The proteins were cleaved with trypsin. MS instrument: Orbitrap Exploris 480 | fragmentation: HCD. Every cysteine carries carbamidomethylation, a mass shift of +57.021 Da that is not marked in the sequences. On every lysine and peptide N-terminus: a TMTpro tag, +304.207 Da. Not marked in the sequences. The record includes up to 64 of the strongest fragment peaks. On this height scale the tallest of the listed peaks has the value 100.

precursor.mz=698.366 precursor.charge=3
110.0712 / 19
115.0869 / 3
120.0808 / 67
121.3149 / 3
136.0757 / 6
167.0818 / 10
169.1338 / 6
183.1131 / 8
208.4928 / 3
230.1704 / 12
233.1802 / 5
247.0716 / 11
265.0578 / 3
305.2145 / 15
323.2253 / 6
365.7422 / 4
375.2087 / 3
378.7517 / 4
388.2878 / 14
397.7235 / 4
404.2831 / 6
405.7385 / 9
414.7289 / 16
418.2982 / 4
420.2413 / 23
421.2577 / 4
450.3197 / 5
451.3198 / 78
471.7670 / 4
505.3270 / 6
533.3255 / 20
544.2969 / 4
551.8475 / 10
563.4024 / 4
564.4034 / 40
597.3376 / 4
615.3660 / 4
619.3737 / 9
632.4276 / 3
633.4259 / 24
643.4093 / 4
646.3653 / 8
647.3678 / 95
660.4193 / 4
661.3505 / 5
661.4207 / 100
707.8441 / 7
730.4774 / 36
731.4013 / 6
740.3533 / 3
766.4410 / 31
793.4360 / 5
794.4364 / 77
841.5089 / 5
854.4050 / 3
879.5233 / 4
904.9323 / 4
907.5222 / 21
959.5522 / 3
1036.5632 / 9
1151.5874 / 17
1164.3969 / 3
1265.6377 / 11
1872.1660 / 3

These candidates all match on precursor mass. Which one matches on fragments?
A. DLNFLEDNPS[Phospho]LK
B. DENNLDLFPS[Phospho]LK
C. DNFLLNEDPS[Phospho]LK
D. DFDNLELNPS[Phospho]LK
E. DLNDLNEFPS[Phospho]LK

DLNFLEDNPS[Phospho]LK (A).

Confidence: 99%
Peak assignments:
- y1, 451.3198
- y2, 564.4034
- y3, 731.4013
- y4++, 414.7289
- b1, 420.2413
- b2, 533.3255
- b3, 647.3678
- b4, 794.4364
- b5, 907.5222
- b6, 1036.5632
- b7, 1151.5874
- b8, 1265.6377
- y3-H3PO4, 633.4259
- y4-H3PO4, 730.4774
- y4-H3PO4++, 365.7422
- y6-H3PO4, 959.5522
- a2, 505.3270
- a3, 619.3737
- a4, 766.4410
- a5, 879.5233
- internal PS[Phospho], 265.0578
- imm F, 120.0808
- cleaved tag, 305.2145